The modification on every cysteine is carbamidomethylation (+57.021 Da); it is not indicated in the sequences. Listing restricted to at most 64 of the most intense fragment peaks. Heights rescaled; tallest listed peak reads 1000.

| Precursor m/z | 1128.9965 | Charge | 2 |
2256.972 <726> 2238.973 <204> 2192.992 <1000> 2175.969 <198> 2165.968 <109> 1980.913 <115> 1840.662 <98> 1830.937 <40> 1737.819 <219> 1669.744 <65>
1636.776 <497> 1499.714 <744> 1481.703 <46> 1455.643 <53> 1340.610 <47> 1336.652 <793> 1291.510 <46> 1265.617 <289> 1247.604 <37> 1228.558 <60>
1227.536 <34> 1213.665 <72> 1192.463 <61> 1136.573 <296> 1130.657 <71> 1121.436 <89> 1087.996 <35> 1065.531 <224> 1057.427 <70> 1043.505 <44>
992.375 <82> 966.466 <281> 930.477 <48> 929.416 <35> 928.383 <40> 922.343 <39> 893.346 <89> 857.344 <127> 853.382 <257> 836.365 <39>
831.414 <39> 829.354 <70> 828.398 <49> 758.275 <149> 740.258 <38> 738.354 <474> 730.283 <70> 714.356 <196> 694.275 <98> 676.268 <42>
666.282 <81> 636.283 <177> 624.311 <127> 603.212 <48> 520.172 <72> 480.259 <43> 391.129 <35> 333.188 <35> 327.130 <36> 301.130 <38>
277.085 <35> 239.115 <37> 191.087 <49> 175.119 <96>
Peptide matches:
1. M[Oxidation]ENETHYAEAVIDNGSFGTR: 0.99
Modified residues: oxidation on M1; Precursor mass error: +1.4 ppm; Explained intensity: 60%; Backbone bonds with an ion: 16 of 19; Taxon: Streptomyces rimosus; Order not fixed by the main ion series: M1-E2, G15-S16, G18-T19
Identified fragments:
m/z 175.119: y1
m/z 239.115: int. TH
m/z 277.085: b2
m/z 301.130: int. HY
m/z 327.130: b3-CH4SO
m/z 333.188: y3
m/z 391.129: b3
m/z 480.259: y4
m/z 520.172: b4
m/z 603.212: b5-H2O
m/z 624.311: y6
m/z 694.275: b6-CH4SO
m/z 730.283: a6
m/z 738.354: y7
m/z 758.275: b6
m/z 853.382: y8
m/z 857.344: b7-CH4SO
m/z 928.383: b8-CH4SO
m/z 966.466: y9
m/z 992.375: b8
m/z 1057.427: b9-CH4SO
m/z 1065.531: y10
m/z 1136.573: y11
m/z 1192.463: b10
m/z 1227.536: b11-CH4SO
m/z 1247.604: y12-H2O
m/z 1265.617: y12
m/z 1336.652: y13
m/z 1340.610: b12-CH4SO
m/z 1455.643: b13-CH4SO
m/z 1481.703: y14-H2O
m/z 1499.714: y14
m/z 1636.776: y15
m/z 1737.819: y16
m/z 1980.913: y18

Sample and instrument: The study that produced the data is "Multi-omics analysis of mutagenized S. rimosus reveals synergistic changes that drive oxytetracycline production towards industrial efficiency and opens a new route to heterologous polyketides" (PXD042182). Organism(s): Streptomyces rimosus subsp. rimosus. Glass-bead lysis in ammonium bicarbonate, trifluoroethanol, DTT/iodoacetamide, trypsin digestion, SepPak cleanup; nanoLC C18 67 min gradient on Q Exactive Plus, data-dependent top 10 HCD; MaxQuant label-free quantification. The sample: material: cells. The protease here was trypsin. Fragment m/z values are singly charged equivalents where a charge could be assigned, and as recorded otherwise.